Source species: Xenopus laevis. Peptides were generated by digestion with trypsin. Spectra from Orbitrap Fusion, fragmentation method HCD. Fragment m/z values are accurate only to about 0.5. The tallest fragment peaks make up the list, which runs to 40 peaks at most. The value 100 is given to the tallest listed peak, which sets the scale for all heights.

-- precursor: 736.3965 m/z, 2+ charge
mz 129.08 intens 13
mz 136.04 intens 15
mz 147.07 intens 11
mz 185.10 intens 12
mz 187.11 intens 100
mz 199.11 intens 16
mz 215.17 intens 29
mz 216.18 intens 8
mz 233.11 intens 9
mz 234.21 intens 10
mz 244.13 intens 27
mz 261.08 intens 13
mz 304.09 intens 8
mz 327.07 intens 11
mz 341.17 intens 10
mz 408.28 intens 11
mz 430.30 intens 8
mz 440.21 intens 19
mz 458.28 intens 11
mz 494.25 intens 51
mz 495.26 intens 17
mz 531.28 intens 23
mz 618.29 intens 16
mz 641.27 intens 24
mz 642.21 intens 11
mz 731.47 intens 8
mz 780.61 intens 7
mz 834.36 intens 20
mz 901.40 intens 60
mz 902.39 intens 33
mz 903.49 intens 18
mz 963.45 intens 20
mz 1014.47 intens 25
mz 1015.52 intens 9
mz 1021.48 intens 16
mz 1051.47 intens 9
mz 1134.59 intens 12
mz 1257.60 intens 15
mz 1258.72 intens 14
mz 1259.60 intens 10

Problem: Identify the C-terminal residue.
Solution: Lysine [K].

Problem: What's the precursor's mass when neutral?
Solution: 1470.778 Da = 2 × (m/z − 1.00728).

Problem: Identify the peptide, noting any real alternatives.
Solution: TISGVIPYFPYSK
Posterior probability: 0.99

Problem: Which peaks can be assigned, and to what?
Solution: 187.11 a(2) | 901.40 y(7) | 494.25 y(4) | 902.39 y(7) isotope | 215.17 b(2) | 1014.47 y(8) | 641.27 y(5) | 440.21 b(5)-H2O | 495.26 y(4) isotope | 1257.60 y(11) | 136.04 imm. Y | 1258.72 y(11) isotope | 129.08 y(1)-H2O | 147.07 y(1) | 458.28 b(5) | 642.21 y(5) isotope | 341.17 b(4)-H2O | 234.21 y(2) | 1015.52 y(8) isotope | 430.30 a(5)